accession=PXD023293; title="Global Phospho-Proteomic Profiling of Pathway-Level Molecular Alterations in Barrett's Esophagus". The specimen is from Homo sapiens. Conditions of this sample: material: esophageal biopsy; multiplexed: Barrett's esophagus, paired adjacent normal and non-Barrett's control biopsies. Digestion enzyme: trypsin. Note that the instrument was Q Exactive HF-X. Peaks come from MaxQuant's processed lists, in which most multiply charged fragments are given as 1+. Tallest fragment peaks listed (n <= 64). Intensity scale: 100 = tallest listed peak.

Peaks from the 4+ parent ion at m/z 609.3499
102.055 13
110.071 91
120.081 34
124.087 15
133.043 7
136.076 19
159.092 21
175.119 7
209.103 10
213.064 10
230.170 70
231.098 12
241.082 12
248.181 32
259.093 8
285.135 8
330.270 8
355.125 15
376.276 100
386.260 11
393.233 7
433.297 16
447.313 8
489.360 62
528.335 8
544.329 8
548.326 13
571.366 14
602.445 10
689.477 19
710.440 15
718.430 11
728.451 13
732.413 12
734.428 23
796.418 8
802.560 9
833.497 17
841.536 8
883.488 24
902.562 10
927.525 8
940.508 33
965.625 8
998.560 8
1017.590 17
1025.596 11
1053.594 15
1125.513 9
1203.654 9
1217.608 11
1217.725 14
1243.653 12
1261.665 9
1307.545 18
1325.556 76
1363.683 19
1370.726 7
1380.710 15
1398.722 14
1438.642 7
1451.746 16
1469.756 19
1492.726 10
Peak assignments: 376.28 = y1, 489.36 = y2, 602.45 = y3, 689.48 = y4, 802.56 = y5, 965.63 = y6, 259.09 = b2, 1261.67 = b9, 1398.72 = b10, 1469.76 = b11, 241.08 = b2-18, 355.13 = b3-18, 1243.65 = b9-18, 1380.71 = b10-18, 1451.75 = b11-18, 102.06 = a1, 231.10 = a2, 1370.73 = a10, 209.10 = internal HA, 285.14 = internal FH, 544.33 = internal K[TMT6plex]AD, 110.07 = imm H, 120.08 = imm F, 136.08 = imm Y, 230.17 = tag ion
Assignment: EENVK[TMT6plex]ADVFHAYLSLLK[TMT6plex] (prob. 0.99)
Formula: C107[13C]8H182N24[15N]2O31
Calculated monoisotopic mass: 2433.3673 Da
Mass error: +1.3 ppm
Explained intensity: 50%
Backbone bonds with an ion: 9 of 16
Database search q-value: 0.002
Source protein: Cullin-associated NEDD8-dissociated protein 1 (CAND1, Q86VP6)
Residues: 387-403
Protein's organism: Homo sapiens
Neutral mass: 2433.370 Da